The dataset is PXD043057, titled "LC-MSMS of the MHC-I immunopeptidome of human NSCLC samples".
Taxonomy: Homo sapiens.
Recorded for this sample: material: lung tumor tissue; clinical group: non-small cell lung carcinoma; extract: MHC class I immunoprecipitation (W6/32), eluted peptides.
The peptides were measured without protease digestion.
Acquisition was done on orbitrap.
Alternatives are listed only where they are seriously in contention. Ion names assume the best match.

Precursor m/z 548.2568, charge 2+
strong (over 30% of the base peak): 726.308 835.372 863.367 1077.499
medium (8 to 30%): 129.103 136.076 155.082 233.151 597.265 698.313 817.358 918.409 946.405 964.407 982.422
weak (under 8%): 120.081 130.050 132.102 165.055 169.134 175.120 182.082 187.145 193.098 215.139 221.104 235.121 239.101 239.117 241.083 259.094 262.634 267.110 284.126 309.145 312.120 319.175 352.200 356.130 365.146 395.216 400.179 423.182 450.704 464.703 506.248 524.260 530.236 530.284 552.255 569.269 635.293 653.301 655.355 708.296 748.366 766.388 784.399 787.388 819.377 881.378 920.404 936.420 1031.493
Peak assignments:
| m/z | ion |
|---|---|
| 132.102 | y1 +L |
| 233.151 | y2 +T |
| 655.355 | y5 +REH |
| 784.399 | y6 +E |
| 312.120 | b3 +(pyro)-QAE |
| 597.265 | b5 +ER |
| 726.308 | b6 +E |
| 863.367 | b7 +H |
| 964.407 | b8 +T |
| 215.139 | y2-18 |
| 352.200 | y3-18 |
| 319.175 | y5-18(2+) |
| 766.388 | y6-18 |
| 708.296 | b6-18 |
| 423.182 | b7-18(2+) |
| 946.405 | b8-18 |
| 155.082 | a2 |
| 284.126 | a3 |
| 569.269 | a5 |
| 698.313 | a6 |
| 835.372 | a7 |
| 936.420 | a8 |
| 524.260 | int. REHT |
| 552.255 | int. EREH |
Putative peptide: (pyro)-QAEEREHTL
Probability correct: 99%
PTMs: cyclisation to pyroglutamate on the N-terminus
Elemental formula: C45H70N14O18
Calculated monoisotopic mass: 1094.4993 Da
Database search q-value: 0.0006
Protein match: TRIO and F-actin-binding protein (TRIOBP, Q9H2D6)
Protein's organism: Homo sapiens
Neutral mass: 1094.499 Da